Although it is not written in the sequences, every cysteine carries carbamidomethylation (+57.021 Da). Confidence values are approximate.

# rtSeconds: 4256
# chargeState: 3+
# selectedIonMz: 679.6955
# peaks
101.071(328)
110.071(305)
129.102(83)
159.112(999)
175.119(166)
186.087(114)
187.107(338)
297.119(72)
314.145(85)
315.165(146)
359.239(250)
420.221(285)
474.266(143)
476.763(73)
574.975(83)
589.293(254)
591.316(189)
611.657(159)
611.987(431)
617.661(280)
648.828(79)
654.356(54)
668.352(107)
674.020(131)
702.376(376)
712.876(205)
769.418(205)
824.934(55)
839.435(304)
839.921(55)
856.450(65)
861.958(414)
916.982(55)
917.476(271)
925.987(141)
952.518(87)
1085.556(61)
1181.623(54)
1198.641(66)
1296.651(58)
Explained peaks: y1 at 175.119 | y3 at 359.239 | y4 at 474.266 | y5 at 589.293 | y6 at 702.376 | y7 at 839.435 | y7^2 at 420.221 | y8 at 952.518 | y8^2 at 476.763 | y10 at 1181.623 | y10^2 at 591.316 | y11 at 1296.651 | y11^2 at 648.828 | y12^2 at 712.876 | y13^2 at 769.418 | y15^2 at 861.958 | y15^3 at 574.975 | y16^2 at 925.987 | y16^3 at 617.661 | b2 at 187.107 | b3 at 315.165 | b8 at 856.450 | b10 at 1085.556 | b11 at 1198.641 | b12^2 at 668.352 | b15^2 at 839.921 | y14-NH3^2 at 824.934 | y16-H2O^2 at 916.982 | y16-NH3^2 at 917.476 | a2 at 159.112 | precursor-NH3^3 at 674.020 | internal QG at 186.087 | internal QGQ at 314.145 | immonium Q at 101.071 | immonium H at 110.071
Possible peptides:
1. SVQGQLKDTQLHLDDALR: very strong, 99%
Mods: none | Elemental formula: C86H145N27O30 | Calculated mass: 2036.0651 Da | Mass error: -0.2 ppm | Cleavages seen: 13 of 17 | From protein: Myosin-3 (MYH3, P11055) | Residues: 1646-1663 | Precursor neutral mass: 2036.065 Da | Stretches of unproven order: S1-V2, G4-Q5, T9-Q10, A16-L17

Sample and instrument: The sample is from Homo sapiens. The sample: method: strong cation exchange fractionation; extract: strong cation exchange peptide fraction; fraction: SCX fraction 5. Enzymatic digestion was performed using trypsin. The peptide ions were fragmented by HCD.